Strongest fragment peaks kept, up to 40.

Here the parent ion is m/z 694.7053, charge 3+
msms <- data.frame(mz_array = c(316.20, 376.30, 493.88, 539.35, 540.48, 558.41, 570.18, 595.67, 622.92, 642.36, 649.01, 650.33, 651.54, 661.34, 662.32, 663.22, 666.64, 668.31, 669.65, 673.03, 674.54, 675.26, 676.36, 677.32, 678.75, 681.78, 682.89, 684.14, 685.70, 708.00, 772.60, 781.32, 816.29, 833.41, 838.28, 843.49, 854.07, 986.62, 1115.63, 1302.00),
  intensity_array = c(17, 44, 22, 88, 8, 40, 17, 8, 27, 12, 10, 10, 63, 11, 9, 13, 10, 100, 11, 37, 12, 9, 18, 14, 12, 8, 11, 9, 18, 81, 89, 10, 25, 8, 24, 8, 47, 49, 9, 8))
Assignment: [TMT6plex]-SEEQLK[Acetyl]EEGIEYK[TMT6plex]
P(correct): 99%
Not ruled out: none
Formula: C86[13C]8H150N18[15N]2O32
Calculated mass: 2081.0934 Da
Share of listed intensity explained: 74%
Cleavages seen: 8 of 12
Protein: Dihydrolipoyl dehydrogenase, mitochondrial (DLD, P09622)
Measured neutral mass: 2081.094 Da
Identified fragments: [(376.30, "y(1)"), (539.35, "y(2)"), (668.31, "y(3)"), (781.32, "y(4)"), (838.28, "y(5)"), (816.29, "b(5)"), (986.62, "b(6)"), (493.88, "b(6)^2+"), (1115.63, "b(7)"), (558.41, "b(7)^2+"), (622.92, "b(8)^2+"), (651.54, "b(9)^2+"), (708.00, "b(10)^2+"), (772.60, "b(11)^2+"), (854.07, "b(12)^2+"), (650.33, "y(3)-H2O"), (642.36, "b(9)-H2O^2+"), (675.26, "a(4)"), (540.48, "y(2) isotope")]

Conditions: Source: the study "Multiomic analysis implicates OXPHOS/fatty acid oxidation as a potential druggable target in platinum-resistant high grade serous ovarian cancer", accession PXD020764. Origin (species): Homo sapiens. Conditions of this sample: material: cells; health: high grade serous ovarian cancer; extract: acetyl-lysine peptide enrichment (acetylome); multiplexed conditions: cell line pairs (platinum-sensitive and resistant), carboplatin 8 h, 24 h or vehicle, plus bridge channel. Protease for the digest: trypsin. Fragmentation was carried out by CID, with Orbitrap Fusion as the instrument. The fragment scans are low resolution (about ±0.5 m/z).